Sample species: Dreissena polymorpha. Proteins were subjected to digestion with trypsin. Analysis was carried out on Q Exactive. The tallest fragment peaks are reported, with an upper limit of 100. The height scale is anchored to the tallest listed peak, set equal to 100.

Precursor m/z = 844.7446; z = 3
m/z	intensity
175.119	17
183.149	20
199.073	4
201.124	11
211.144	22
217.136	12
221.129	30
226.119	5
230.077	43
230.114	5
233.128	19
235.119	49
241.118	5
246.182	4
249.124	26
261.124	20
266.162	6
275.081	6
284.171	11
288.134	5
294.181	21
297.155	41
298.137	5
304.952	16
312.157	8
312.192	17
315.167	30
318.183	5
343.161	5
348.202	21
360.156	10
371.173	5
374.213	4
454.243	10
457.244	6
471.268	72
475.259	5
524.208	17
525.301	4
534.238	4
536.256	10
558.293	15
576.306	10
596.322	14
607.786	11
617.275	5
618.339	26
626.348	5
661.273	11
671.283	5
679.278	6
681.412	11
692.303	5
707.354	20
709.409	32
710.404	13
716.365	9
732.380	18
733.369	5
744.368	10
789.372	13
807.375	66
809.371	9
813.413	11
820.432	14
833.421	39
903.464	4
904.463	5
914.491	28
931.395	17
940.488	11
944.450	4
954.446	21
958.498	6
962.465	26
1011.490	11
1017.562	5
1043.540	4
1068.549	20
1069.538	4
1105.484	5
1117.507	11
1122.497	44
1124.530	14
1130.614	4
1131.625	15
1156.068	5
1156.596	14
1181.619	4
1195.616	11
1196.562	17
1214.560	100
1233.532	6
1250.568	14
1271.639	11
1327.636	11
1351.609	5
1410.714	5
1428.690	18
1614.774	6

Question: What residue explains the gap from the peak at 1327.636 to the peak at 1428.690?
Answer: The two peaks differ by 101.054; this matches threonine (T), residue mass 101.048.

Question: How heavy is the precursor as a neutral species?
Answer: Evaluating 3 × (m/z − 1.00728) gives 2531.212 Da.

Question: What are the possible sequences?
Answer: GDGLPLTYTWTLPYFPSSHDHK 0.99

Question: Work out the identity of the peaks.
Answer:
y2: 284.171
y4: 536.256
y7: 807.375
y8: 954.446
y9: 1117.507
y10: 1214.560
y10(2+): 607.786
y11: 1327.636
y12: 1428.690
y13: 1614.774
b3: 230.077
b4: 343.161
y2-H2O: 266.162
y7-H2O: 789.372
y10-H2O: 1196.562
a4: 315.167
PLT-H2O internal: 294.181
PLT internal: 312.192
PLTY internal: 475.259
PSSHD internal: 524.208
PLTYT internal: 576.306
PSSHDH internal: 661.273
Looks chimeric with: TFIPHIPFDITQC(+57.02)ETNFPQAR (3+, m/z 844.75): y1 175.119, b2 249.124, y3 374.213, y4 471.268, b5 596.322, y5 618.339, y6 732.380, y7 833.421, y8 962.465, b9 1068.549, y9 1122.497, y11 1351.609